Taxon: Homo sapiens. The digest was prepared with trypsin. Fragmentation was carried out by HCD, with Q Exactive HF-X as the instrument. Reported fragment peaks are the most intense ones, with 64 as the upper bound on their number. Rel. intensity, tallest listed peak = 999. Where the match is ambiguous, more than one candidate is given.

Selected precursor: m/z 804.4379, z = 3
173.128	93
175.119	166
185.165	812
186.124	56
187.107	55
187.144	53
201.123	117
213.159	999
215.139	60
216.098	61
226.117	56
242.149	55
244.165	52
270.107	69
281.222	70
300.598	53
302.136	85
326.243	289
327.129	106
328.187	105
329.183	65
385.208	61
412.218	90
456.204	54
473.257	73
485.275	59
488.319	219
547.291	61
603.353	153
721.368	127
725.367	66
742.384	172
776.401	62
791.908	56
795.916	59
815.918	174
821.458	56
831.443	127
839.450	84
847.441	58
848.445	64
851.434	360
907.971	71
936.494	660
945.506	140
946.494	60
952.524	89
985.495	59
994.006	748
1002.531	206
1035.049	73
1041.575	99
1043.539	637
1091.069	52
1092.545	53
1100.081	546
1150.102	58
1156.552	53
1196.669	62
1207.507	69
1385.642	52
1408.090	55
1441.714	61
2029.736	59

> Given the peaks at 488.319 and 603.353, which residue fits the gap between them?
A difference of 115.034 is observed; it matches aspartate (D), residue mass 115.027.

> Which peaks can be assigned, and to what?
m/z 175.119: y1
m/z 488.319: y4
m/z 603.353: y5
m/z 831.443: y7
m/z 946.494: y8
m/z 742.384: y12^2
m/z 815.918: y13^2
m/z 851.434: y14^2
m/z 907.971: y15^2
m/z 936.494: y16^2
m/z 994.006: y17^2
m/z 1043.539: y18^2
m/z 1100.081: y19^2
m/z 213.159: b2
m/z 326.243: b3
m/z 985.495: y17-17^2
m/z 1091.069: y19-18^2
m/z 185.165: a2
m/z 173.128: internal LS-28
m/z 201.123: internal LS
m/z 242.149: internal GIA
m/z 328.187: internal IVD
m/z 385.208: internal IVDG

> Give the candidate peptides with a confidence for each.
LVIVDGIAFPFRHDLDDLSLR [secure, 99%]

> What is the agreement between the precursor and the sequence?
-3.7 ppm, based on a calculated m/z of 804.4409.

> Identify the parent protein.
DNA repair protein RAD51 homolog 3 (RAD51C, O43502), residues 238 to 258.

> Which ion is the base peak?
Ion b2 is the peak at m/z 213.159: the first 2 residues (LV), charge 1+.